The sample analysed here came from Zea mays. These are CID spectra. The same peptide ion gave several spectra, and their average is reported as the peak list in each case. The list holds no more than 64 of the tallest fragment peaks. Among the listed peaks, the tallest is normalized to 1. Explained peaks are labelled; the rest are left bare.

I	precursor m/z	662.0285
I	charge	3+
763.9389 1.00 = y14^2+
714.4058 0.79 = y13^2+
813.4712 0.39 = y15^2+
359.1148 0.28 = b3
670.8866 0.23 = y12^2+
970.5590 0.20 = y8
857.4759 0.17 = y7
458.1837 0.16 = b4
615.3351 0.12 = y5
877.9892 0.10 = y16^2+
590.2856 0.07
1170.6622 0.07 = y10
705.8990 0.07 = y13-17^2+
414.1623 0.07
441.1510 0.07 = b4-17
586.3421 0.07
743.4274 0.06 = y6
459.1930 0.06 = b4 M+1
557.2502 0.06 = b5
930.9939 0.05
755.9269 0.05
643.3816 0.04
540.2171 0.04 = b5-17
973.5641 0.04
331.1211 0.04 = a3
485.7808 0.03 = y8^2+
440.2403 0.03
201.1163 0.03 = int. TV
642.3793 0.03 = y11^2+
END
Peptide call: DNEVVSGITVLNKPTLER (confident)
Elemental formula: C85H146N24O30
Calculated monoisotopic mass: 1983.0637 Da
Share of listed intensity explained: 90%
Cleavages seen: 11 of 17
Order not shown by the fragments: D1-N2, T9-V10, P14-R18